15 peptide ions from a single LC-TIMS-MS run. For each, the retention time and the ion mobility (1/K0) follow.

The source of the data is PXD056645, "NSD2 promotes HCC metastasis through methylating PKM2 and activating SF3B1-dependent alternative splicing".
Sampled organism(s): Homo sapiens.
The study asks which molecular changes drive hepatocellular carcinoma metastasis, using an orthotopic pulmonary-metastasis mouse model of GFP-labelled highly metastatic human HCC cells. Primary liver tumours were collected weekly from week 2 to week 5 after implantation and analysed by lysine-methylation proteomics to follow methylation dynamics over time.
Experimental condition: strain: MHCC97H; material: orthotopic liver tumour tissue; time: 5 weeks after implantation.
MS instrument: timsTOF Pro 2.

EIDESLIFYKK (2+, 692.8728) RT 37.9 min; 1/K0 = 0.977
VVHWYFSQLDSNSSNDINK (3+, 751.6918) RT 40.4 min; 1/K0 = 0.924
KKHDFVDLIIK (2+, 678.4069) RT 30.7 min; 1/K0 = 0.981
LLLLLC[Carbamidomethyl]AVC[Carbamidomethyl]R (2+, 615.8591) RT 54.1 min; 1/K0 = 0.925
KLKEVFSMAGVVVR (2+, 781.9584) RT 35.4 min; 1/K0 = 1.067
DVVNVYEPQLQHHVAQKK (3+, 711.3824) RT 22.8 min; 1/K0 = 0.908
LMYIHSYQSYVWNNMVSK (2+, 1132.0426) RT 46.1 min; 1/K0 = 1.279
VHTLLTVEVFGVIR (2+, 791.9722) RT 52.4 min; 1/K0 = 1.094
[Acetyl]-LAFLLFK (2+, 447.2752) RT 48.7 min; 1/K0 = 0.799
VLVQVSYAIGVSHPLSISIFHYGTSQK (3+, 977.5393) RT 52.3 min; 1/K0 = 1.199
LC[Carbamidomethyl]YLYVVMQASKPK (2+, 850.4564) RT 46.4 min; 1/K0 = 1.179
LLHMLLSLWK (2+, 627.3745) RT 53.2 min; 1/K0 = 0.953
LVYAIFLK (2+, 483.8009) RT 49.9 min; 1/K0 = 0.845
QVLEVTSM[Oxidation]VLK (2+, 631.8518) RT 38.0 min; 1/K0 = 0.928
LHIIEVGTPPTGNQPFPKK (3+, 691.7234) RT 34.4 min; 1/K0 = 0.895